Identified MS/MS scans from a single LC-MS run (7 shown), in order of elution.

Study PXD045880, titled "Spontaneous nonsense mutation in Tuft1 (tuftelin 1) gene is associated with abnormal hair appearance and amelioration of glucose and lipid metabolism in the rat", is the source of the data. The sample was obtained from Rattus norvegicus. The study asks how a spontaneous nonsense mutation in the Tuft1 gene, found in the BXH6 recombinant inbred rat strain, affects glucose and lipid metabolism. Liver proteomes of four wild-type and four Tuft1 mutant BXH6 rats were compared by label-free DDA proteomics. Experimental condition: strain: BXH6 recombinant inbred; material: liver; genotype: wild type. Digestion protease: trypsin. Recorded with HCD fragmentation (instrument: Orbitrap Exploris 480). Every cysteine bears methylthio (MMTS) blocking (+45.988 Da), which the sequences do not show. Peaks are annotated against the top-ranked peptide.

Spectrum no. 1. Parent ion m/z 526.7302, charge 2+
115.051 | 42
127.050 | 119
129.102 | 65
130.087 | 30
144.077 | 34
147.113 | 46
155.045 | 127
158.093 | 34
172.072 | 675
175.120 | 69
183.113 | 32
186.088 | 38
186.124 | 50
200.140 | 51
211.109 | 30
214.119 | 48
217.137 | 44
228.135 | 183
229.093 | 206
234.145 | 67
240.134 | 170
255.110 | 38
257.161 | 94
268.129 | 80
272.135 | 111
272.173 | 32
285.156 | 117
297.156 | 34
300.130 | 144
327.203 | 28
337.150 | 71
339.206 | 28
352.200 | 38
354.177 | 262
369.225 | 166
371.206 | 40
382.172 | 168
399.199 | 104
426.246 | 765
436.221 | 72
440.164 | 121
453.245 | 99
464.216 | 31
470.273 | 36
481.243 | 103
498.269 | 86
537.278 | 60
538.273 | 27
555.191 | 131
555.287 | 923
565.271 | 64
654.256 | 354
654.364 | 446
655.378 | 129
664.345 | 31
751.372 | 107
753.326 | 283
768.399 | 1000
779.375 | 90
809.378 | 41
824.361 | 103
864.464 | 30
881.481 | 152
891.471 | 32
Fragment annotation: 147.113 = y1+; 234.145 = y2+; 440.164 = y4+; 555.191 = y5+; 654.256 = y6+; 753.326 = y7+; 824.361 = y8+; 115.051 = b2+; 229.093 = b3+; 300.130 = b4+; 399.199 = b5+; 498.269 = b6+; 129.102 = y1-H2O+; 130.087 = y1-NH3+; 382.172 = b5-NH3+; 481.243 = b6-NH3+; 272.135 = a4+; 371.206 = a5+; 470.273 = a6+
Best match: GGNAVVDGCSK
Match confidence: 99%
Further peaks fit a co-eluting peptide: GNINVEGPPR (2+, m/z 526.78): 172.072 = b2+; 175.120 = y1+; 272.173 = y2+; 285.156 = b3+; 369.225 = y3+; 426.246 = y4+; 555.287 = y5+; 768.399 = y7+; 881.481 = y8+

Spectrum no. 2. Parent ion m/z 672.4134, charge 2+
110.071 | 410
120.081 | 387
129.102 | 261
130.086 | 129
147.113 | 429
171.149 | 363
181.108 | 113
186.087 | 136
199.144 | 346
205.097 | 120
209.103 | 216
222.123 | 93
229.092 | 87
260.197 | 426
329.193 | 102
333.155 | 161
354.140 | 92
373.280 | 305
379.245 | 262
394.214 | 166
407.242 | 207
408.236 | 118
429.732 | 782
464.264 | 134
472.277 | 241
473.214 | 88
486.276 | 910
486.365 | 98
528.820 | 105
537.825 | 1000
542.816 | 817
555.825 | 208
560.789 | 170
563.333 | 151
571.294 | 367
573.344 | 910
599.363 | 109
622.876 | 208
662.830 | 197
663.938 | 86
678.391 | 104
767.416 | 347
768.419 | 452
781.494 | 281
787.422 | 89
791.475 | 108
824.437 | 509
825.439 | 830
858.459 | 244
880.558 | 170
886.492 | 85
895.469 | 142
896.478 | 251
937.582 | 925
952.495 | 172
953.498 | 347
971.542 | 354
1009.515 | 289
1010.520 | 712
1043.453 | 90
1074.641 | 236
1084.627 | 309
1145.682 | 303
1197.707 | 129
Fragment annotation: 147.113 = y1+; 260.197 = y2+; 373.280 = y3+; 486.365 = y4+; 781.494 = y7+; 880.558 = y8+; 937.582 = y9+; 1074.641 = y10+; 537.825 = y10++; 1145.682 = y11+; 573.344 = y11++; 622.876 = y12++; 199.144 = b2+; 407.242 = b4+; 464.264 = b5+; 563.333 = b6+; 787.422 = b8+; 394.214 = b8++; 858.459 = b9+; 429.732 = b9++; 971.542 = b10+; 486.276 = b10++; 1084.627 = b11+; 542.816 = b11++; 1197.707 = b12+; 599.363 = b12++; 129.102 = y1-H2O+; 130.086 = y1-NH3+; 528.820 = y10-H2O++; 171.149 = a2+; 379.245 = a4+; 181.108 = int(AH-CO); 209.103 = int(AH); 110.071 = H immonium
Best match: VVAHGVSHAILLK
Match confidence: 99%
Further peaks fit a co-eluting peptide: FGQGGAGPVGGQGPR (2+, m/z 671.34): 205.097 = b2+; 329.193 = y3+; 333.155 = b3+; 571.294 = y6+; 767.416 = y8+; 824.437 = y9+; 895.469 = y10+; 952.495 = y11+; 1009.515 = y12+

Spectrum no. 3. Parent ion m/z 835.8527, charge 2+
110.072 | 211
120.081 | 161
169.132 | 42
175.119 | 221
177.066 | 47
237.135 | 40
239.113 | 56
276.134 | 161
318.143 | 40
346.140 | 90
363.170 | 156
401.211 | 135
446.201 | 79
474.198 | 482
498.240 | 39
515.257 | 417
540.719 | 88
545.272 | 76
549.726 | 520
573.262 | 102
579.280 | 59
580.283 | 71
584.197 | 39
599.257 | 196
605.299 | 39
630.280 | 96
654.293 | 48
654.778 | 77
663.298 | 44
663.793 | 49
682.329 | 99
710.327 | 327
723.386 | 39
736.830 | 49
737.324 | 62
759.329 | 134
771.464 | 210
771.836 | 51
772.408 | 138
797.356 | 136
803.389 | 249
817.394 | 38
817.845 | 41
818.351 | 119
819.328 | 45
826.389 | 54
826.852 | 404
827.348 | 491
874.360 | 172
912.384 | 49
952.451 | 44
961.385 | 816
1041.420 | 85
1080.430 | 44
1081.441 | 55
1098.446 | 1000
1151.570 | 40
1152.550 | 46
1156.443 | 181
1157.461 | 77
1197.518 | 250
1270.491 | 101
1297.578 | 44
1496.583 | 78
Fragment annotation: 175.119 = y1+; 401.211 = y3+; 515.257 = y4+; 630.280 = y5+; 759.329 = y6+; 874.360 = y7+; 961.385 = y8+; 1098.446 = y9+; 549.726 = y9++; 1197.518 = y10+; 599.257 = y10++; 663.298 = y11++; 736.830 = y12++; 346.140 = b3+; 474.198 = b4+; 573.262 = b5+; 710.327 = b6+; 797.356 = b7+; 912.384 = b8+; 1041.420 = b9+; 1156.443 = b10+; 1270.491 = b11+; 1496.583 = b13+; 498.240 = y4-NH3+; 1080.430 = y9-H2O+; 540.719 = y9-H2O++; 654.293 = y11-H2O++; 654.778 = y11-NH3++; 771.836 = y13-NH3++; 318.143 = a3+; 446.201 = a4+; 545.272 = a5+; 682.329 = a6+; 826.852 = precursor-H2O++; 827.348 = precursor-NH3++; 237.135 = int(VH); 276.134 = int(FQ); 110.072 = H immonium; 120.081 = F immonium; 1081.441 = y9-H2O+ isotope
Best match: (-17.03)-QSFQVHSDEDNPER
Match confidence: 99%

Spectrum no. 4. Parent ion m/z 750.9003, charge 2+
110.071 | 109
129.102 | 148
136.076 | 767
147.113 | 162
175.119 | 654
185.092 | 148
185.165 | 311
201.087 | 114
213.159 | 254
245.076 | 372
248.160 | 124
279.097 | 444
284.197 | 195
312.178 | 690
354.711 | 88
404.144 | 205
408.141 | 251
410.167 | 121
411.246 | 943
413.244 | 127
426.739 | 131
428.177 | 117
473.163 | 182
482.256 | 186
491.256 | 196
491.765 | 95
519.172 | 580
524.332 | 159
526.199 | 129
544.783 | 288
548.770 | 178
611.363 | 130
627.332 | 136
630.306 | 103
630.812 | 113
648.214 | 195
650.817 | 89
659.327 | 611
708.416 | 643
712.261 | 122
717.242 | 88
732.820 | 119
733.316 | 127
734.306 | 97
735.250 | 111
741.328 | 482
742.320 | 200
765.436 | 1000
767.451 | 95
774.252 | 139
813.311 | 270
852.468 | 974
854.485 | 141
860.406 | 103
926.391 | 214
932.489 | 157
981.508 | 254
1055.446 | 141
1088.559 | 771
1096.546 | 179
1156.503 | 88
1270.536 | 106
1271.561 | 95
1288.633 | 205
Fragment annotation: 147.113 = y1+; 1088.559 = y11+; 544.783 = y11++; 1288.633 = y13+; 213.159 = b2+; 284.197 = b3+; 129.102 = y1-H2O+; 185.165 = a2+
Best match: VIAEPSSSEGQGVLK
Match confidence: 90%
Further peaks fit a co-eluting peptide: QTNTELTADCETK (2+, m/z 750.32): 248.160 = y2+; 526.199 = y4+; 712.261 = y6+; 813.311 = y7+; 926.391 = y8+; 1270.536 = y11+

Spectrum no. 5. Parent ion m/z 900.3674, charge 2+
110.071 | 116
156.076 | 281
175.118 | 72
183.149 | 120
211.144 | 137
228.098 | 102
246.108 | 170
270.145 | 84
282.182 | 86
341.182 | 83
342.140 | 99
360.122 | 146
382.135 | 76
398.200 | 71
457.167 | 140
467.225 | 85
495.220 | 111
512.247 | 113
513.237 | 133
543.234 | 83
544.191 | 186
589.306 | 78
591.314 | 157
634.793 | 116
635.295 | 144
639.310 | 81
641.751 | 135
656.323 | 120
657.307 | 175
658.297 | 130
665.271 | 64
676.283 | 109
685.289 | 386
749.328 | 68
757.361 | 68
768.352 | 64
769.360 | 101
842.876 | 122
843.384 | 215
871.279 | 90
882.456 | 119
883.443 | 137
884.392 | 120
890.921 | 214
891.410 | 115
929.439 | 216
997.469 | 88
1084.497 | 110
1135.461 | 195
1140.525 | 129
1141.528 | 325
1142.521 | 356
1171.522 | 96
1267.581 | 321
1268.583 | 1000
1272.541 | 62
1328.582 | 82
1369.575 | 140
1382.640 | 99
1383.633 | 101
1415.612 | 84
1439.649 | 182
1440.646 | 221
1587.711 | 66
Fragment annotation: 175.118 = y1+; 589.306 = y6+; 929.439 = y10+; 1135.461 = y12+; 1369.575 = y14+; 685.289 = y14++; 749.328 = y16++; 360.122 = b3+; 665.271 = b6+; 871.279 = b8+; 757.361 = y8-H2O+; 676.283 = y14-H2O++; 110.071 = H immonium
Best match: (+42.01)-MEGAPHGCPGADSAQAGR
Match confidence: 90%

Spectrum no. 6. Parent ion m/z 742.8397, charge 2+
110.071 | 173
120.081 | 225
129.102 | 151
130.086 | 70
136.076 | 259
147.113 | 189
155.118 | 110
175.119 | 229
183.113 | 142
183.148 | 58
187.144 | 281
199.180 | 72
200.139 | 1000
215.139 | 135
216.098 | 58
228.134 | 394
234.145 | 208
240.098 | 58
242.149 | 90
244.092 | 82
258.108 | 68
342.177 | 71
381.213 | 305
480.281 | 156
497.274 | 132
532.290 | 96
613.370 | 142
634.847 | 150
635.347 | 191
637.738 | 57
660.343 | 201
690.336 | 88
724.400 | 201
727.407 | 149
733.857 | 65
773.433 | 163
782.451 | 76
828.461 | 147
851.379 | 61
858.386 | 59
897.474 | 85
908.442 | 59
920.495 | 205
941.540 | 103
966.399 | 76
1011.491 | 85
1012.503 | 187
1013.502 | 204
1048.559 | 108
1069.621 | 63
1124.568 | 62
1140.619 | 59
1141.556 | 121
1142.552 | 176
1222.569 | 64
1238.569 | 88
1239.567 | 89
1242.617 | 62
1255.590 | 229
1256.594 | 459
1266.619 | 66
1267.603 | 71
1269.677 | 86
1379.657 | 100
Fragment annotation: 175.119 = y1+; 532.290 = y4+; 660.343 = y5+; 773.433 = y6+; 920.495 = y7+; 1048.559 = y8+; 120.081 = F immonium
Best match: SACEQFIQQQTR
Match confidence: 90%

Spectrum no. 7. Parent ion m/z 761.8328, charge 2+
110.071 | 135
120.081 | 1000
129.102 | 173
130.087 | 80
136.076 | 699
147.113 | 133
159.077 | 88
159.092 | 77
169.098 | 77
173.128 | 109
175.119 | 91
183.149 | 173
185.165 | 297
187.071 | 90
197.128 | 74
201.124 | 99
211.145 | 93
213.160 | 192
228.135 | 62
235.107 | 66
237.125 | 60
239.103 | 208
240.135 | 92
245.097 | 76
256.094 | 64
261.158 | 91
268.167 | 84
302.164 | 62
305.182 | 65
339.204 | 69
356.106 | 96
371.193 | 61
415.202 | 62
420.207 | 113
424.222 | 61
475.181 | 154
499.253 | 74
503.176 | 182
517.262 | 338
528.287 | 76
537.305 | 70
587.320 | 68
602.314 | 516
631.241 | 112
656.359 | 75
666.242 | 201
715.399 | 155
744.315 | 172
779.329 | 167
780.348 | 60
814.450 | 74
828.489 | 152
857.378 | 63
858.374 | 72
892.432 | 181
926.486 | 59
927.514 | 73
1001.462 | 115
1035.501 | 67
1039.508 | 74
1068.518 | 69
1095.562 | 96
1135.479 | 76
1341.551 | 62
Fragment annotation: 147.113 = y1+; 305.182 = y3+; 420.207 = y4+; 517.262 = y5+; 779.329 = y7+; 892.432 = y8+; 356.106 = b3+; 503.176 = b4+; 631.241 = b5+; 744.315 = b6+; 129.102 = y1-H2O+; 130.087 = y1-NH3+; 499.253 = y5-H2O+; 475.181 = a4+; 120.081 = F immonium
Best match: (-17.03)-QEDFQLLCPDGTK
Match confidence: 99%